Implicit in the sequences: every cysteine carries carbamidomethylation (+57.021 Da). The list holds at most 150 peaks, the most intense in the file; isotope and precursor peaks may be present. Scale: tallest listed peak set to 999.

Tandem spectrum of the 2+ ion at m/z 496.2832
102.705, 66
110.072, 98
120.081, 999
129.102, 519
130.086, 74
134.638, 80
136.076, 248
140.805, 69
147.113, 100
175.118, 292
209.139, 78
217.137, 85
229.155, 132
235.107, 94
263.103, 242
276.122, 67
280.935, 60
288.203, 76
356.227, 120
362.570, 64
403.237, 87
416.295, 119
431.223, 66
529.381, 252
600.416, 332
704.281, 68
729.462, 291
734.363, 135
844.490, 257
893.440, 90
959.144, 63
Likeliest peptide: FDEALKLR
Chance of being right: 99%
Modified residues: none
Molecular formula: C45H74N12O13
Cleavages seen: 7 of 7
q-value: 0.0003
Protein match: ATP-dependent 6-phosphofructokinase, muscle type (PFKM, P08237)
Protein's organism: Homo sapiens
Stretches of unproven order: none
Matched peaks:
Imm-F	120.081
y_1	175.118
a_2	235.107
b_2	263.103
y_2	288.203
y_6-H2O^2	356.227
y_3	416.295
y_4	529.381
y_5	600.416
y_6	729.462
y_7	844.490

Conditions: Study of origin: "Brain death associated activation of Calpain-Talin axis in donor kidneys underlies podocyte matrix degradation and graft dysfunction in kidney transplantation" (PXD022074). Organism: Homo sapiens. Experimental condition: run type: fraction series; material: kidney cortex biopsy, pooled; fraction: gel slice 09. Cleaved with trypsin. The instrument used was Q Exactive HF.